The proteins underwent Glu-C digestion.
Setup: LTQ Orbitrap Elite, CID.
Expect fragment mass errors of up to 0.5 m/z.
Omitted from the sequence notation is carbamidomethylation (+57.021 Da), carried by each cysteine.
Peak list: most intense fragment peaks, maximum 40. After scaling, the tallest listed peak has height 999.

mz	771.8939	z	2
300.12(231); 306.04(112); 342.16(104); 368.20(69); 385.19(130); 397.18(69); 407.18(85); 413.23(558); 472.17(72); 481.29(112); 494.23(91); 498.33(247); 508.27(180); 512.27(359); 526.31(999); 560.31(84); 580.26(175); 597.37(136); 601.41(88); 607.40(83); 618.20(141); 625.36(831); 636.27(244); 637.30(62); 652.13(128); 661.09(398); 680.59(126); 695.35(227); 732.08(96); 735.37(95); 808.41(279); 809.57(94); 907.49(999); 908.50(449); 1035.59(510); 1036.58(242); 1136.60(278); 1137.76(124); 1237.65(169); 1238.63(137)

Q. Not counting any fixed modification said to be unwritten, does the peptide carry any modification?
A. No, nothing to report.

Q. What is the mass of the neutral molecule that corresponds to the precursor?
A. 1541.773 Da, i.e. (m/z − 1.00728) × 2.

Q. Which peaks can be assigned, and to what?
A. y3 = 306.04; y4 = 407.18; y5 = 508.27; y6 = 636.27; y7 = 735.37; b4 = 580.26; b5 = 695.35; b6 = 808.41; b7 = 907.49; b8 = 1035.59; b9 = 1136.60; b10 = 1237.65; y6-H2O = 618.20; y6 13C = 637.30; b6 13C = 809.57; b7 13C = 908.50; b8 13C = 1036.58; b9 13C = 1137.76; b10 13C = 1238.63

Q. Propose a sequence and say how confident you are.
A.
- FRIYDLVQTTTGE [0.99]

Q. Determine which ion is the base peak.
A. m/z 907.49 is identified as b7, representing the first 7 residues (FRIYDLV), charge 1+.

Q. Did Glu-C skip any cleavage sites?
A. No.

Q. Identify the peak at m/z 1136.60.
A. The peak at m/z 1136.60 belongs to b9, i.e. the first 9 residues (FRIYDLVQT), charge 1+.

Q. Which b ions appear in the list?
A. b4, b5, b6, b7, b8, b9 and b10.